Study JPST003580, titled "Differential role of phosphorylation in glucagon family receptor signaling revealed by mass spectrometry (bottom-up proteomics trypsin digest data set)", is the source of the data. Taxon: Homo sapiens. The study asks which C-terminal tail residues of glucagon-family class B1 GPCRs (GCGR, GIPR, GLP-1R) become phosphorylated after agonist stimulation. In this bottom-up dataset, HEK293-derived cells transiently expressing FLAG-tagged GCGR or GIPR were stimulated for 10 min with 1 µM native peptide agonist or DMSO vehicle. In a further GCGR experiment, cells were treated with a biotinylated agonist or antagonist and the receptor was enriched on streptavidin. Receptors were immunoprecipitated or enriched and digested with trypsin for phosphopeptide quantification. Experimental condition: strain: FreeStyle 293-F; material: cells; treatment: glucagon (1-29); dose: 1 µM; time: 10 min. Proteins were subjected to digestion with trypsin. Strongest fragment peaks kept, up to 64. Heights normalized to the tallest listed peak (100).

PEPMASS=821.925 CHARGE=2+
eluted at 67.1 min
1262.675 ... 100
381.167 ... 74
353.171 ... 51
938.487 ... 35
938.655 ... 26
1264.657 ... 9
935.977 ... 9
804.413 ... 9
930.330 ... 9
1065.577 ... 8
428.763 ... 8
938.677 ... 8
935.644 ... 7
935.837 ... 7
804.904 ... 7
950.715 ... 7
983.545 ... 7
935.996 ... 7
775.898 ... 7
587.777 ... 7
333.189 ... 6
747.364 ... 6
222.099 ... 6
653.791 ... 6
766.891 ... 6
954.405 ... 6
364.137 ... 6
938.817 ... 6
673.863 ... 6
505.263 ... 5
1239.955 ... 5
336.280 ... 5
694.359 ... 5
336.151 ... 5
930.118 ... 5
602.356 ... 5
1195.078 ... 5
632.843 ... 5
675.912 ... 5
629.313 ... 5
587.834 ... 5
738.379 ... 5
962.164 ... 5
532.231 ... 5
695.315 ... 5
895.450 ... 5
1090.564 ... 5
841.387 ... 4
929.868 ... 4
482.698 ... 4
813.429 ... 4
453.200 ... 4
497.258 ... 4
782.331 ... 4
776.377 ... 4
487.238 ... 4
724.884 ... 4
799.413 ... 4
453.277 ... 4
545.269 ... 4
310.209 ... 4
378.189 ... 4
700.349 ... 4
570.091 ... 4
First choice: [+57.0215]-HWPTFISDIVGASR, 20%; else H[+57.0215]WPTFISDIVGASR, 20%
Measured neutral mass: 1641.835 Da
Ion assignments under the best match: y12 (1262.68); b2 (381.17); a2 (353.17); y8 (804.41); y3 (333.19); y6 (602.36); y13^2 (724.88); y7-NH3 (700.35)